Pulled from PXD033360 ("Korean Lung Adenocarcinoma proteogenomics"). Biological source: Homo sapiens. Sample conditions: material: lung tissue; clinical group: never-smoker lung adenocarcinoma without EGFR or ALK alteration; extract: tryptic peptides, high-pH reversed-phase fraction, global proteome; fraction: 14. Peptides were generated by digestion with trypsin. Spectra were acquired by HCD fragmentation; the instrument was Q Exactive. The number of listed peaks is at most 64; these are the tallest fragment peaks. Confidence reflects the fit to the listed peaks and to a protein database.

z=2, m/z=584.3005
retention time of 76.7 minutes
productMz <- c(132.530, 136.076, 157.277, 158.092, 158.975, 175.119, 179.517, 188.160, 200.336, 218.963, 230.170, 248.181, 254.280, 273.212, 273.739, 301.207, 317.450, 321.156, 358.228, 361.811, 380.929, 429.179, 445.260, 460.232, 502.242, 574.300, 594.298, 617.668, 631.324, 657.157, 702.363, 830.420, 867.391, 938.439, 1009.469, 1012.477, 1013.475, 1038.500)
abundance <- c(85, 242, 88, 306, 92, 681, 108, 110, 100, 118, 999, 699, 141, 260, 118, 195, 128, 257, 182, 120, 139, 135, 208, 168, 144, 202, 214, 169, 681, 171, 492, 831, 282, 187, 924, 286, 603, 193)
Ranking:
  [TMT6plex]-AGSEGAQYR, 99%
Molecular formula: C46[13C]4H79N14[15N]O17 | Calculated mass: 1166.5883 Da | Precursor error: -1.6 ppm | Matched intensity: 55% | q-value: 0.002 | Protein's organism: Homo sapiens | Order taken from the database: none
What each peak is: 175.119: y1 | 594.298: y5 | 867.391: y8 | 301.207: b1 | 358.228: b2 | 445.260: b3 | 574.300: b4 | 631.324: b5 | 702.363: b6 | 830.420: b7 | 158.092: y1-NH3 | 321.156: y2-NH3 | 273.212: a1 | 136.076: Imm-Y | 230.170: intact tag